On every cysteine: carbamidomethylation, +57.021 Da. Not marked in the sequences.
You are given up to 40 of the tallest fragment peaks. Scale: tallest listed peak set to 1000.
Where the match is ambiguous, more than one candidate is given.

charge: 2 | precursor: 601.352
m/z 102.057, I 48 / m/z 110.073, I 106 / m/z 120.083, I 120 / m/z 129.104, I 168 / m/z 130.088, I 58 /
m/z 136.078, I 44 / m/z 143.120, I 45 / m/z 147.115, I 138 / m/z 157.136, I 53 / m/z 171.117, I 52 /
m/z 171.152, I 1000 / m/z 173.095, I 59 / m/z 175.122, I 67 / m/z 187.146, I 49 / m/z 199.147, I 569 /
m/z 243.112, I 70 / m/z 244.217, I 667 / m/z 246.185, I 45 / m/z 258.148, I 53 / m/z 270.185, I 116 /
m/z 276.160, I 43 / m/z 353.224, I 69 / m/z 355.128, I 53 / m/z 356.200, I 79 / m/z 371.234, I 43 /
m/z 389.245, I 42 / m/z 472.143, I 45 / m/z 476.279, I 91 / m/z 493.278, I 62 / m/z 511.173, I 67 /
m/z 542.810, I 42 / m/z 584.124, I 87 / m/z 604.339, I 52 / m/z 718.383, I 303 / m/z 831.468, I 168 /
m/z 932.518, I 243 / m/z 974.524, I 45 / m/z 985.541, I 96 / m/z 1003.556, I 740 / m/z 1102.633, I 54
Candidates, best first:
* VVATINQSLEK	very strong, 99%
Modifications: none; Theoretical neutral mass: 1200.6714 Da; Bond coverage: 10 of 10; Precursor neutral mass: 1200.689 Da; Peptide ends: one end was not made by the enzyme; Stretches of unproven order: none
Explained peaks: imm E (102.06); y1-H2O (129.10); y1-NH3 (130.09); internal VA-CO (143.12); y1 (147.12); internal VA (171.12); a2 (171.15); internal AT (173.10); b2 (199.15); internal NQ (243.11); y2-H2O (258.15); b3 (270.19); y2 (276.16); b4-H2O (353.22); internal INQ (356.20); b4 (371.23); y3 (389.25); y4 (476.28); y9-H2O(2+) (493.28); y10-H2O(2+) (542.81); y5 (604.34); y6 (718.38); y7 (831.47); y8 (932.52); y9-H2O (985.54); y9 (1003.56); y10 (1102.63)

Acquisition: The sample: material: bacterial cells; medium: meat simulation medium; time: exponential growth phase. Digest: trypsin. These are HCD spectra acquired on Q Exactive HF-X.